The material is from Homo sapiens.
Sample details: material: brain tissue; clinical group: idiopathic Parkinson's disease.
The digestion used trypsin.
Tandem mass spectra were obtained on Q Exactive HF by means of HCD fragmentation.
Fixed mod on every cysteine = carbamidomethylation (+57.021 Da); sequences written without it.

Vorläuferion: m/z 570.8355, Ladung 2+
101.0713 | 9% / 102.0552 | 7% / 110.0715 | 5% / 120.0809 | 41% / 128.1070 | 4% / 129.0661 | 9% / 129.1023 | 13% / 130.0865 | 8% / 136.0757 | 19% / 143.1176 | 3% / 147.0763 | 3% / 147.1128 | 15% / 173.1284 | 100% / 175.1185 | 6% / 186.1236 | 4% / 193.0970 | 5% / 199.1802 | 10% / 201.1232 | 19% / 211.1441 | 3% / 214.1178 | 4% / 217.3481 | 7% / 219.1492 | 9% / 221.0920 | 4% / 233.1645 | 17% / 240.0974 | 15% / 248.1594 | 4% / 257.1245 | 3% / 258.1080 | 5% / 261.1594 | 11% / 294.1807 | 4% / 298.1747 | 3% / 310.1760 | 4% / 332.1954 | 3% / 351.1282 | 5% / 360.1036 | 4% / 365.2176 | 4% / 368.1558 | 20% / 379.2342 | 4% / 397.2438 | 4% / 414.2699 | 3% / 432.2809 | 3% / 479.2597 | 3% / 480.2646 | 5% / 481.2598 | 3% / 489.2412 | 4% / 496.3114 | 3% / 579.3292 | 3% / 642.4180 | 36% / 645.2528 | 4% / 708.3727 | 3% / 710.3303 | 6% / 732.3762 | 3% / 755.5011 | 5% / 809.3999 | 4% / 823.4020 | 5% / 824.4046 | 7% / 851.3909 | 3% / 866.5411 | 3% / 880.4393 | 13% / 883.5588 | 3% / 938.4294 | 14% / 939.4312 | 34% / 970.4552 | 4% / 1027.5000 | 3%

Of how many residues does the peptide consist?
Number of residues: 10.

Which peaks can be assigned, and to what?
101.07  immonium Q
102.06  a1
129.10  y1-H2O
130.09  y1-NH3
147.11  y1
240.10  b2-H2O
258.11  b2
298.17  internal PLS
368.16  b3-H2O
397.24  internal PLSV
414.27  y4-H2O
432.28  y4
496.31  internal PLSVV
642.42  y6
755.50  y7
866.54  y8-NH3
883.56  y8

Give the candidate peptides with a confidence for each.
- EQQIPLSVVK (0.99)

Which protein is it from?
Voltage-dependent calcium channel subunit alpha-2/delta-3 (CACNA2D3, Q8IZS8), residues 34 to 43.

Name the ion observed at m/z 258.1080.
You are looking at b2 at m/z 258.1080, which corresponds to the first 2 residues (EQ), charge 1+.

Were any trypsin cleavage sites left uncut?
Missed sites: 0.